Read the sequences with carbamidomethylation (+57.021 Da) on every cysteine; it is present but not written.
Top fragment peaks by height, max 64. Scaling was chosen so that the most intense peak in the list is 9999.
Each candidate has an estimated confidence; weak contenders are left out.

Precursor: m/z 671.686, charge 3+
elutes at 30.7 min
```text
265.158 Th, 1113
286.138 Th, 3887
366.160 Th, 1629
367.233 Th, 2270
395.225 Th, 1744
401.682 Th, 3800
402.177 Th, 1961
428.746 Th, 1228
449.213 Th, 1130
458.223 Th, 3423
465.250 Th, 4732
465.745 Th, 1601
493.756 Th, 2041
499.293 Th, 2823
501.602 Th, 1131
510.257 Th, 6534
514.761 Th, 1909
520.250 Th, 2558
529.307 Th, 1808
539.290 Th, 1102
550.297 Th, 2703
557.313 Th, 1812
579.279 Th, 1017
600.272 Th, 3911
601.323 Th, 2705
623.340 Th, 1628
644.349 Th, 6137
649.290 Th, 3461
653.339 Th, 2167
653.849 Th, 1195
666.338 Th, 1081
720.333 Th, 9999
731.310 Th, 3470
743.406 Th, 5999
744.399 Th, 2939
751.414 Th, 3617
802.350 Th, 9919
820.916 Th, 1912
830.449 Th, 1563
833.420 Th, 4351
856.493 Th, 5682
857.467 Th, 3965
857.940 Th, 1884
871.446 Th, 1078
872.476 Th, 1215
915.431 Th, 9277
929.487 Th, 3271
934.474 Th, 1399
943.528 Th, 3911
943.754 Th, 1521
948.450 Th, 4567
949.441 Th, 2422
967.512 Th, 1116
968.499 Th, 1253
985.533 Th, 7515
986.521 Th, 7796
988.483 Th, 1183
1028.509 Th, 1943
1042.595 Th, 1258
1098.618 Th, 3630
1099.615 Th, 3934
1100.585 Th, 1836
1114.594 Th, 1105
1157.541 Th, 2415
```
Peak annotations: 529.307 -> y4, 265.158 -> y4^2, 644.349 -> y5, 743.406 -> y6, 856.493 -> y7, 428.746 -> y7^2, 985.533 -> y8, 1098.618 -> y9, 600.272 -> b6, 731.310 -> b7, 366.160 -> b7^2, 802.350 -> b8, 401.682 -> b8^2, 915.431 -> b9, 458.223 -> b9^2, 1028.509 -> b10, 514.761 -> b10^2, 1157.541 -> b11, 579.279 -> b11^2, 820.916 -> b15^2, 967.512 -> y8-H2O, 968.499 -> y8-NH3, 449.213 -> b9-H2O^2, 1099.615 -> y9+i
Candidate: RGDAAEMALLELVDRPEK
Certainty: confident, 99%
Runners-up: none
Modified residues: none
Calculated monoisotopic mass: 2012.0361 Da
Share of listed intensity explained: 44%
Bonds covered: 10 of 17
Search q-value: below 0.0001
Protein: Large ribosomal subunit protein bL17 (rplQ, Q1D747)
Location: 104-121
Protein's organism: Myxococcus xanthus
Order taken from the database: R1-E6, P16-K18

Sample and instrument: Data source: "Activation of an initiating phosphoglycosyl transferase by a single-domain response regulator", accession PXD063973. The sample was obtained from Myxococcus xanthus DK 1622. The sample: strain: DK1622 background; material: cells. Proteolytic enzyme: trypsin. The peptide ions were fragmented by HCD; the mass spectrometer was Orbitrap Exploris 480.